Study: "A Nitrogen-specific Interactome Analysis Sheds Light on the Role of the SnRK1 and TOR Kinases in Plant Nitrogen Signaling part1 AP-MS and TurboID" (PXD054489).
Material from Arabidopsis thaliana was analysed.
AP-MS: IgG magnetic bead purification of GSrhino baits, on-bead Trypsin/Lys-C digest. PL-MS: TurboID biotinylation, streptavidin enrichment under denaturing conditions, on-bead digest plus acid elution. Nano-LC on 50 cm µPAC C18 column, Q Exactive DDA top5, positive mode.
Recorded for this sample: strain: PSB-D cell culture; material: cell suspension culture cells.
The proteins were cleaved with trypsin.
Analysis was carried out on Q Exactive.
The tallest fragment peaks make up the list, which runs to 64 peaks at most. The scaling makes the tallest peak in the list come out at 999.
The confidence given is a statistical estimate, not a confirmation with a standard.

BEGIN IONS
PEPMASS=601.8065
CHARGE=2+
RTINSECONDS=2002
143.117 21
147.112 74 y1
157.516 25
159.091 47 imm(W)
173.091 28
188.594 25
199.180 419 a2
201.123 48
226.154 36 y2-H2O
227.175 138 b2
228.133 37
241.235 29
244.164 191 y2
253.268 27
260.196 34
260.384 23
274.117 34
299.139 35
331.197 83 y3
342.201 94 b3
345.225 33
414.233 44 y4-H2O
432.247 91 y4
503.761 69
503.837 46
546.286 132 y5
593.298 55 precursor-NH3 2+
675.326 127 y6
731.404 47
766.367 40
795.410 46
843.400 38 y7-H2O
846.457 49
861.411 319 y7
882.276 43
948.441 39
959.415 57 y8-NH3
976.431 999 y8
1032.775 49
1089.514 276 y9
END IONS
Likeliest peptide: ILDWENTSPK
Confidence: 0.99
Mods: none; Bond coverage: 9 of 9; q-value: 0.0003; Observed mass: 1201.598 Da